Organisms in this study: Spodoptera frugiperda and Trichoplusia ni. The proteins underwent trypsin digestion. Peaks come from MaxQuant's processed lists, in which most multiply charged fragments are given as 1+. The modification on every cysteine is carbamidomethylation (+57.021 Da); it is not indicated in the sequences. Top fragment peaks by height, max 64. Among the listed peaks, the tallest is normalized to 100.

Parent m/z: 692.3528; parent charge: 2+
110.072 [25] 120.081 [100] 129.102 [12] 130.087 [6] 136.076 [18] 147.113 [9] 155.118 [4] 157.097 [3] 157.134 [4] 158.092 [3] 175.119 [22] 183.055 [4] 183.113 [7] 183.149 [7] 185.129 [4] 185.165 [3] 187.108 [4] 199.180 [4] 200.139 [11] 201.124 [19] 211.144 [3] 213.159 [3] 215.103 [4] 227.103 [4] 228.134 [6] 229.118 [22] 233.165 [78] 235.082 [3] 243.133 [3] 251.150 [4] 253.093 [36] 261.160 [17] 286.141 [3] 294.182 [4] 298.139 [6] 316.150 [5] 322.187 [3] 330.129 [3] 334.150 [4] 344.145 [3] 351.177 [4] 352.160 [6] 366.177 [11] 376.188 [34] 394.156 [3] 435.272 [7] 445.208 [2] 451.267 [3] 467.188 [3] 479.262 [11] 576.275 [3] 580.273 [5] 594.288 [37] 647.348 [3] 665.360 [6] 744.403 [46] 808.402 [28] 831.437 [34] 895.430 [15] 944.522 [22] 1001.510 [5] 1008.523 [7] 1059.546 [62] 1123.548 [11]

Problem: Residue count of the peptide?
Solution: 11 residues.

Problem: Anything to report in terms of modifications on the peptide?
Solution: Yes, it bears oxidation on M7.

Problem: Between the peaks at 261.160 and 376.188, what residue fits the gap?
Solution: The gap equals 115.028 and corresponds to aspartate (D), which has a residue mass of 115.027.

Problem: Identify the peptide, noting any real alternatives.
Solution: FIDLSPM[Oxidation]ELFR
Certainty: very high, 99%
Not ruled out: none in contention

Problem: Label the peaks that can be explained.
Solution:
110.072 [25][n/a] 120.081 [100][imm(F)] 129.102 [12][n/a] 130.087 [6][n/a] 136.076 [18][n/a] 147.113 [9][n/a] 155.118 [4][n/a] 157.097 [3][n/a] 157.134 [4][n/a] 158.092 [3][y1-NH3] 175.119 [22][y1] 183.055 [4][n/a] 183.113 [7][n/a] 183.149 [7][n/a] 185.129 [4][n/a] 185.165 [3][n/a] 187.108 [4][n/a] 199.180 [4][n/a] 200.139 [11][n/a] 201.124 [19][n/a] 211.144 [3][n/a] 213.159 [3][n/a] 215.103 [4][n/a] 227.103 [4][n/a] 228.134 [6][n/a] 229.118 [22][n/a] 233.165 [78][a2] 235.082 [3][n/a] 243.133 [3][n/a] 251.150 [4][n/a] 253.093 [36][n/a] 261.160 [17][b2] 286.141 [3][n/a] 294.182 [4][n/a] 298.139 [6][DLS-H2O internal] 316.150 [5][DLS internal] 322.187 [3][y2] 330.129 [3][n/a] 334.150 [4][n/a] 344.145 [3][n/a] 351.177 [4][n/a] 352.160 [6][n/a] 366.177 [11][n/a] 376.188 [34][b3] 394.156 [3][n/a] 435.272 [7][y3] 445.208 [2][n/a] 451.267 [3][n/a] 467.188 [3][n/a] 479.262 [11][n/a] 576.275 [3][n/a] 580.273 [5][n/a] 594.288 [37][n/a] 647.348 [3][y5-CH4SO] 665.360 [6][n/a] 744.403 [46][y6-CH4SO] 808.402 [28][y6] 831.437 [34][y7-CH4SO] 895.430 [15][y7] 944.522 [22][y8-CH4SO] 1001.510 [5][n/a] 1008.523 [7][y8] 1059.546 [62][y9-CH4SO] 1123.548 [11][y9]

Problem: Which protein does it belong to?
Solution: Chromatin-remodeling ATPase INO80 (LOC118278060, A0A9R0DZ71, Spodoptera frugiperda), residues 870 to 880.